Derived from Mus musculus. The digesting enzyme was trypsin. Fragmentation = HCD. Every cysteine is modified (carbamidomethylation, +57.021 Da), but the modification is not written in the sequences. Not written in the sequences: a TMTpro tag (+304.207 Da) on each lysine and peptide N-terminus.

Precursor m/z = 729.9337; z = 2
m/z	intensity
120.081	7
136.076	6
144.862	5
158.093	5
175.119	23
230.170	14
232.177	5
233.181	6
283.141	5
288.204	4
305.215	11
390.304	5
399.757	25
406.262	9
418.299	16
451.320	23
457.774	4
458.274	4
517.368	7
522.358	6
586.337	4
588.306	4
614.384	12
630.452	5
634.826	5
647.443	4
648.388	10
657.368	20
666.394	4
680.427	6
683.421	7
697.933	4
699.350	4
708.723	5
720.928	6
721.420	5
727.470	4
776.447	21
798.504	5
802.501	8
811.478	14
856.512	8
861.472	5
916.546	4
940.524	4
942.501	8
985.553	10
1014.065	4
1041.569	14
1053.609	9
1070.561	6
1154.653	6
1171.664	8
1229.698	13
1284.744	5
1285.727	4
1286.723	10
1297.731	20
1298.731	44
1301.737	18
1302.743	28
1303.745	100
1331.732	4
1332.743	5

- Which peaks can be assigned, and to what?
  175.119 [y1 +R], 288.204 [y2 +L], 683.421 [y6], 811.478 [y7 +Q], 940.524 [y8 +E], 1053.609 [y9 +L], 406.262 [b1 +T], 648.388 [b3 +LE], 776.447 [b4 +Q], 1171.664 [b8], 1284.744 [b9 +L], 158.093 [y1-NH3], 666.394 [y6-NH3], 720.928 [precursor-H2O^2], 721.420 [precursor-NH3^2], 283.141 [internal-PAN], 305.215 [cleaved tag]

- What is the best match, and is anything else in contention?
  TLEQPANLLR
ID confidence: 0.99

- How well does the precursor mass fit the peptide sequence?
  The error is +0.1 ppm relative to the theoretical m/z of 729.9336.

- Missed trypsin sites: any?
  No.

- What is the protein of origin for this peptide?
  Eukaryotic translation initiation factor 4 gamma 1 (Eif4g1, Q6NZJ6), residues 1534 to 1543.

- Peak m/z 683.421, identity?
  The signal at m/z 683.421 corresponds to y6, namely the last 6 residues (PANLLR), charge 1+.